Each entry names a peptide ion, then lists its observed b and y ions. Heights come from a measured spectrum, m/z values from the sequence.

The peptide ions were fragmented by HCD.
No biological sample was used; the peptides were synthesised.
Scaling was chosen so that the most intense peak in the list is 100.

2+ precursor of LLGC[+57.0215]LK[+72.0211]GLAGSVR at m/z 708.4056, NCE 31
m/z: 175.119 | I: 22 [y1]
m/z: 227.175 | I: 27 [b2]
m/z: 274.187 | I: 6 [y2]
m/z: 284.197 | I: 10 [b3]
m/z: 361.219 | I: 4 [y3]
m/z: 418.241 | I: 26 [y4]
m/z: 430.253 | I: 4 [y8²⁺]
m/z: 444.228 | I: 1 [b4]
m/z: 486.795 | I: 4 [y9²⁺]
m/z: 489.278 | I: 33 [y5]
m/z: 557.312 | I: 1 [b5]
m/z: 595.322 | I: 4 [y11²⁺]
m/z: 602.362 | I: 12 [y6]
m/z: 659.383 | I: 100 [y7]
m/z: 757.428 | I: 1 [b6]
m/z: 814.449 | I: 4 [b7]
m/z: 859.500 | I: 56 [y8]
m/z: 972.584 | I: 32 [y9]
m/z: 1189.636 | I: 6 [y11]
m/z: 1302.720 | I: 1 [y12]

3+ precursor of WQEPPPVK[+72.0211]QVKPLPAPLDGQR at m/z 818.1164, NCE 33
m/z: 175.119 | I: 19 [y1]
m/z: 315.145 | I: 37 [b2]
m/z: 360.199 | I: 36 [y3]
m/z: 427.230 | I: 6 [y8²⁺]
m/z: 444.188 | I: 15 [b3]
m/z: 475.226 | I: 3 [y4]
m/z: 685.363 | I: 15 [y6]
m/z: 695.380 | I: 3 [b11²⁺]
m/z: 853.453 | I: 33 [y8]
m/z: 908.028 | I: 16 [y16²⁺]
m/z: 956.554 | I: 57 [y17²⁺]
m/z: 1005.081 | I: 100 [y18²⁺]
m/z: 1063.589 | I: 59 [y10]
m/z: 1069.602 | I: 7 [y19²⁺]
m/z: 1191.684 | I: 14 [y11]
m/z: 1290.753 | I: 6 [y12]
m/z: 1418.811 | I: 5 [y13]
m/z: 1618.927 | I: 4 [y14]
m/z: 1815.049 | I: 5 [y16]

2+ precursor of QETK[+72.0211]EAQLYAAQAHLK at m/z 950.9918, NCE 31
m/z: 147.113 | I: 70 [y1]
m/z: 258.108 | I: 100 [b2]
m/z: 260.197 | I: 45 [y2]
m/z: 359.156 | I: 35 [b3]
m/z: 397.256 | I: 78 [y3]
m/z: 451.248 | I: 8 [y8²⁺]
m/z: 468.293 | I: 52 [y4]
m/z: 559.272 | I: 39 [b4]
m/z: 667.389 | I: 12 [y6]
m/z: 717.349 | I: 6 [b12²⁺]
m/z: 738.426 | I: 44 [y7]
m/z: 759.352 | I: 12 [b6]
m/z: 886.963 | I: 21 [y15²⁺]
m/z: 901.489 | I: 7 [y8]
m/z: 1014.573 | I: 34 [y9]
m/z: 1342.711 | I: 10 [y12]
m/z: 1504.728 | I: 4 [b13]

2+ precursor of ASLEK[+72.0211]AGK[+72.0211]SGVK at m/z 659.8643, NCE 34
m/z: 147.113 | I: 35 [y1]
m/z: 159.076 | I: 12 [b2]
m/z: 246.181 | I: 3 [y2]
m/z: 272.160 | I: 17 [b3]
m/z: 303.203 | I: 10 [y3]
m/z: 390.235 | I: 28 [y4]
m/z: 401.203 | I: 12 [b4]
m/z: 459.766 | I: 11 [y8²⁺]
m/z: 580.830 | I: 5 [y10²⁺]
m/z: 590.351 | I: 7 [y5]
m/z: 601.319 | I: 13 [b5]
m/z: 647.372 | I: 83 [y6]
m/z: 718.409 | I: 100 [y7]
m/z: 918.525 | I: 73 [y8]
m/z: 1047.568 | I: 50 [y9]
m/z: 1160.652 | I: 13 [y10]

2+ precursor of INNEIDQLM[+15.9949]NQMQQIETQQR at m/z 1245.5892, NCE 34
m/z: 175.119 | I: 43 [y1]
m/z: 228.134 | I: 36 [b2]
m/z: 303.178 | I: 29 [y2]
m/z: 342.177 | I: 22 [b3]
m/z: 431.236 | I: 28 [y3]
m/z: 471.220 | I: 65 [b4]
m/z: 532.284 | I: 87 [y4]
m/z: 584.304 | I: 9 [b5]
m/z: 661.326 | I: 100 [y5]
m/z: 699.331 | I: 9 [b6]
m/z: 774.410 | I: 54 [y6]
m/z: 827.389 | I: 8 [b7]
m/z: 902.469 | I: 43 [y7]
m/z: 1030.528 | I: 47 [y8]
m/z: 1161.568 | I: 61 [y9]
m/z: 1289.627 | I: 21 [y10]
m/z: 1403.670 | I: 55 [y11]
m/z: 1550.705 | I: 19 [y12]
m/z: 1663.789 | I: 14 [y13]

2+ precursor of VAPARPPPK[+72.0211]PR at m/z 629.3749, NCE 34
m/z: 171.113 | I: 23 [b2]
m/z: 175.119 | I: 26 [y1]
m/z: 272.172 | I: 6 [y2]
m/z: 382.227 | I: 7 [y6²⁺]
m/z: 495.304 | I: 34 [b5]
m/z: 544.322 | I: 23 [y9²⁺]
m/z: 579.841 | I: 6 [y10²⁺]
m/z: 666.393 | I: 8 [y5]
m/z: 763.446 | I: 100 [y6]
m/z: 986.578 | I: 21 [b9]

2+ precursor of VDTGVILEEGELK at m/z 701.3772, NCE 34
m/z: 147.113 | I: 12 [y1]
m/z: 215.103 | I: 28 [b2]
m/z: 260.197 | I: 14 [y2]
m/z: 316.150 | I: 6 [b3]
m/z: 373.172 | I: 32 [b4]
m/z: 389.239 | I: 2 [y3]
m/z: 446.261 | I: 19 [y4]
m/z: 472.240 | I: 12 [b5]
m/z: 575.304 | I: 21 [y5]
m/z: 585.324 | I: 4 [b6]
m/z: 704.346 | I: 36 [y6]
m/z: 817.430 | I: 71 [y7]
m/z: 930.514 | I: 100 [y8]
m/z: 1029.583 | I: 13 [y9]
m/z: 1086.604 | I: 25 [y10]
m/z: 1142.558 | I: 1 [b11]
m/z: 1187.652 | I: 19 [y11]
m/z: 1302.679 | I: 13 [y12]

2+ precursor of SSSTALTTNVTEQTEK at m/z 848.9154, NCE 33
m/z: 147.113 | I: 10 [y1]
m/z: 175.071 | I: 10 [b2]
m/z: 377.203 | I: 14 [y3]
m/z: 434.188 | I: 16 [b5]
m/z: 505.262 | I: 22 [y4]
m/z: 547.272 | I: 8 [b6]
m/z: 634.304 | I: 12 [y5]
m/z: 735.352 | I: 42 [y6]
m/z: 834.420 | I: 15 [y7]
m/z: 948.463 | I: 34 [y8]
m/z: 1049.511 | I: 51 [y9]
m/z: 1150.559 | I: 100 [y10]
m/z: 1263.643 | I: 55 [y11]
m/z: 1334.680 | I: 21 [y12]
m/z: 1435.728 | I: 7 [y13]

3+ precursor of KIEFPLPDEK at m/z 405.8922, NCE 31
m/z: 147.113 | I: 14 [y1]
m/z: 242.186 | I: 1 [b2]
m/z: 244.621 | I: 7 [y4²⁺]
m/z: 259.652 | I: 1 [b4²⁺]
m/z: 276.155 | I: 38 [y2]
m/z: 308.179 | I: 7 [b5²⁺]
m/z: 349.690 | I: 1 [y6²⁺]
m/z: 371.229 | I: 5 [b3]
m/z: 391.182 | I: 13 [y3]
m/z: 423.224 | I: 1 [y7²⁺]
m/z: 488.235 | I: 100 [y4]
m/z: 518.297 | I: 72 [b4]
m/z: 601.319 | I: 4 [y5]
m/z: 615.350 | I: 18 [b5]
m/z: 698.372 | I: 6 [y6]
m/z: 728.434 | I: 5 [b6]

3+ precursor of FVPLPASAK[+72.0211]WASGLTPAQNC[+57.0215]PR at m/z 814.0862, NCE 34
m/z: 175.119 | I: 39 [y1]
m/z: 247.144 | I: 100 [b2]
m/z: 272.172 | I: 30 [y2]
m/z: 344.197 | I: 53 [b3]
m/z: 457.281 | I: 12 [b4]
m/z: 554.334 | I: 19 [b5]
m/z: 600.793 | I: 22 [y11²⁺]
m/z: 983.556 | I: 28 [b9]
m/z: 1085.043 | I: 76 [b20²⁺]
m/z: 1113.547 | I: 76 [y10]
m/z: 1169.635 | I: 18 [b10]
m/z: 1200.579 | I: 17 [y11]
m/z: 1240.672 | I: 15 [b11]
m/z: 1384.726 | I: 24 [b13]

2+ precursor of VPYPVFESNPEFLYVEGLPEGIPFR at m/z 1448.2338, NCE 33
m/z: 175.119 | I: 20 [y1]
m/z: 197.128 | I: 98 [b2]
m/z: 322.187 | I: 1 [y2]
m/z: 360.192 | I: 30 [b3]
m/z: 419.240 | I: 60 [y3]
m/z: 457.245 | I: 51 [b4]
m/z: 532.324 | I: 6 [y4]
m/z: 556.313 | I: 17 [b5]
m/z: 589.346 | I: 57 [y5]
m/z: 703.381 | I: 6 [b6]
m/z: 718.388 | I: 3 [y6]
m/z: 815.441 | I: 100 [y7]
m/z: 832.424 | I: 11 [b7]
m/z: 919.456 | I: 4 [b8]
m/z: 928.525 | I: 10 [y8]
m/z: 985.547 | I: 73 [y9]
m/z: 1033.499 | I: 11 [b9]
m/z: 1114.589 | I: 43 [y10]
m/z: 1213.658 | I: 40 [y11]
m/z: 1259.594 | I: 2 [b11]
m/z: 1376.721 | I: 56 [y12]
m/z: 1406.663 | I: 3 [b12]
m/z: 1489.805 | I: 32 [y13]
m/z: 1636.873 | I: 26 [y14]
m/z: 1765.916 | I: 8 [y15]
m/z: 1862.969 | I: 70 [y16]
m/z: 1977.012 | I: 11 [y17]